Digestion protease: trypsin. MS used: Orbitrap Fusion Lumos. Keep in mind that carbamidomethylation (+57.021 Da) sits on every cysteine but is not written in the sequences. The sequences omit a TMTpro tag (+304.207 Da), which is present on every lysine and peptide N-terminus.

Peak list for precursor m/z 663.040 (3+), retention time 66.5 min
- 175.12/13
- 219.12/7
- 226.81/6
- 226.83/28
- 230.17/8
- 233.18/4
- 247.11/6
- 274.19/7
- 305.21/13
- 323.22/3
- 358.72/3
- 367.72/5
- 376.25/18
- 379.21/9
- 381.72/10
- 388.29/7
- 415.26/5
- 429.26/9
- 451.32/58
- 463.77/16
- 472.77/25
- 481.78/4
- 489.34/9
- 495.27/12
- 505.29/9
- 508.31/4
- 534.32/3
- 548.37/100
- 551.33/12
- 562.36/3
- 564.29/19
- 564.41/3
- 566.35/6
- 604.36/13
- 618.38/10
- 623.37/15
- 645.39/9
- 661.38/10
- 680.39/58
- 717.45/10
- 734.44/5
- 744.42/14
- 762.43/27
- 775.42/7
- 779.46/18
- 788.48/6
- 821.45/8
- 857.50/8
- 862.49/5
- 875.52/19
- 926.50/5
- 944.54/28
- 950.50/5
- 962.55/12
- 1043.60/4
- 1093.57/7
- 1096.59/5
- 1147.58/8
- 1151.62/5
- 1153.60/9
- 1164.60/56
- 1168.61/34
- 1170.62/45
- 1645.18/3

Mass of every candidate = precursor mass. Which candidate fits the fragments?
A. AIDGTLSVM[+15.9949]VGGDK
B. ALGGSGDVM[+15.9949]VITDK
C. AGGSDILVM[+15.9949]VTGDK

AIDGTLSVM[+15.9949]VGGDK (A). How many b and y ions match? 13 for A, 4 for B and 5 for C.

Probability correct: 0.99
Assignments:
- y4, 680.39
- y1, 451.32
- b7-H2O, 944.54
- b5, 762.43
- b6, 875.52
- y5, 779.46
- b1, 376.25
- y3, 623.37
- b5-H2O, 744.42
- b3, 604.36
- cleaved tag, 305.21
- b7, 962.55
- b4, 661.38
- y5-NH3^2+, 381.72
- b2, 489.34
- b6-H2O, 857.50
- y2, 566.35
- a5, 734.44
- y6-CH4SO, 862.49
- y6, 926.50
- b8-H2O, 1043.60